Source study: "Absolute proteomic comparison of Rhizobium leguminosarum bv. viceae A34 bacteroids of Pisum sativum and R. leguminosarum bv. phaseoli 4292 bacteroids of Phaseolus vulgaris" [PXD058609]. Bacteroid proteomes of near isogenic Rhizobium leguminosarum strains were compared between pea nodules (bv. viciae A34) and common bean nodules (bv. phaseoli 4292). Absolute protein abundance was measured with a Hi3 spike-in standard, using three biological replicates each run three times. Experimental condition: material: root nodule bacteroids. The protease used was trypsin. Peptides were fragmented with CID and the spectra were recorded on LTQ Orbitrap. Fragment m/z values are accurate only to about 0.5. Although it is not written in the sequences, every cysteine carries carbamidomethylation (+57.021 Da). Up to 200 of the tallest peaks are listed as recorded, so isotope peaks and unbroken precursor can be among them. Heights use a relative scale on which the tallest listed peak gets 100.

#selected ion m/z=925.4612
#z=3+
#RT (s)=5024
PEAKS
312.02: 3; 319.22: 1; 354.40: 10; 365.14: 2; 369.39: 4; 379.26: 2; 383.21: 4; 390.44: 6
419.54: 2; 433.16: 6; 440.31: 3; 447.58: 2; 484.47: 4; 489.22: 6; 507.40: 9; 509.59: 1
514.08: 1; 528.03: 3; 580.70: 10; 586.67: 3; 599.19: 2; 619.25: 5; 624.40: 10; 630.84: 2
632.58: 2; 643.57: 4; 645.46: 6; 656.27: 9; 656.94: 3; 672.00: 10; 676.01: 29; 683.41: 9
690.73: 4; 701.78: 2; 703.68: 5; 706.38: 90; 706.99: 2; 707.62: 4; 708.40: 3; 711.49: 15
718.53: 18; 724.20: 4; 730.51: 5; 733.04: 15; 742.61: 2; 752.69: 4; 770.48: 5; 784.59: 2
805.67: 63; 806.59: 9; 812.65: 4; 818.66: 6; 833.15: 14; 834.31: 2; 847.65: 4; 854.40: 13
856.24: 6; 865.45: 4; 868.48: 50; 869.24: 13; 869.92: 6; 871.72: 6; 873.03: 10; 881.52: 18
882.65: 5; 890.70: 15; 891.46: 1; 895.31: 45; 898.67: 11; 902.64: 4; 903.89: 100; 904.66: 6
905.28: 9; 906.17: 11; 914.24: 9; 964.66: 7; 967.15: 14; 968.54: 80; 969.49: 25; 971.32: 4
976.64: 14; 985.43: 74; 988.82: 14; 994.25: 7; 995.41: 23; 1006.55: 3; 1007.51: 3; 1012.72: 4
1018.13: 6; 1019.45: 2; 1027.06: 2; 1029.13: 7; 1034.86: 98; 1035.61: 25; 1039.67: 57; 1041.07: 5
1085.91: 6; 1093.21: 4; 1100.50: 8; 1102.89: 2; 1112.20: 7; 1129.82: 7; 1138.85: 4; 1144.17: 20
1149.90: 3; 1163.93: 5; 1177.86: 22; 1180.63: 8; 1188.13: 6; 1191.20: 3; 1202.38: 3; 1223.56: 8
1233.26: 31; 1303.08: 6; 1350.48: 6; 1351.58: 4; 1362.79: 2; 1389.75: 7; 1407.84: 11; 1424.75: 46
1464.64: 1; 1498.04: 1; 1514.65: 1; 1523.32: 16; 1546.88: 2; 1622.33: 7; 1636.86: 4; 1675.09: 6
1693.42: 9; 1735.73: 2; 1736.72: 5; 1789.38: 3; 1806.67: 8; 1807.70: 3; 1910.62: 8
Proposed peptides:
1. IGYDGIVFATDASNPDVAYVPADIYK (99%)
PTMs: none | Calculated mass: 2773.3487 Da | Precursor mass error: +4.7 ppm | Intensity explained: 56% | Bonds covered: 13 of 25 | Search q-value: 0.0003 | Measured neutral mass: 2773.362 Da | Stretches of unproven order: I1-D4, G5-I6, A9-A12, P15-D16, P21-I24, Y25-K26
Peak assignments: y6+ (706.38); y7+ (805.67); y8+ (968.54); y9+ (1039.67); y10+ (1138.85); y12++ (676.01); y13++ (733.04); y19++ (1029.13); y22++ (1163.93); b6+ (619.25); b7+ (718.53); b8+ (865.45); b12+ (1223.56); b13++ (656.27); b14+ (1424.75); b16+ (1636.86); b17++ (868.48); b18++ (903.89); b19++ (985.43); b20++ (1034.86); b24++ (1233.26); b18-H2O++ (895.31); b19-H2O++ (976.64); y7+ iso1 (806.59); y8+ iso1 (969.49)